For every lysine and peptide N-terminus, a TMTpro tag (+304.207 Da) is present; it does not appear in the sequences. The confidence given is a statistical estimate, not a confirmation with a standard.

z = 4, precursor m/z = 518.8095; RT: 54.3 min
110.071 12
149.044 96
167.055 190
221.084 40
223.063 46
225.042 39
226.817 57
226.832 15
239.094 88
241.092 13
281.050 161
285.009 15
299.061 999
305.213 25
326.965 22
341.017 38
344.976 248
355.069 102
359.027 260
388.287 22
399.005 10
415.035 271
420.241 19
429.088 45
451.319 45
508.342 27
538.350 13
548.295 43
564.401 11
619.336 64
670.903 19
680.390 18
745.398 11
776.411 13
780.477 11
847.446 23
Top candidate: DQAIDLKNDK
Confidence: 90%
PTMs: only the fixed ones; Error: -0.3 ppm; Backbone bonds with an ion: 7 of 9; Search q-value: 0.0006; Protein's organism: Bdellovibrio bacteriovorus; Neutral mass: 2071.209 Da; Residues the ladder does not order: L6-K7, N8-D9
Ion assignments: 305.21: intact tag | 420.24: b1 | 451.32: y1 | 548.30: b2 | 619.34: b3 | 670.90: y6++ | 680.39: y3 | 847.45: b5

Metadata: The sample was sourced from Bdellovibrio bacteriovorus HD100. Recorded for this sample: strain: HD100 and K-12 MG1655; material: cell pellet; genotype: wild type; medium: Ca/HEPES buffer. Peptides were produced with trypsin as the protease. The instrument was Orbitrap Fusion Lumos.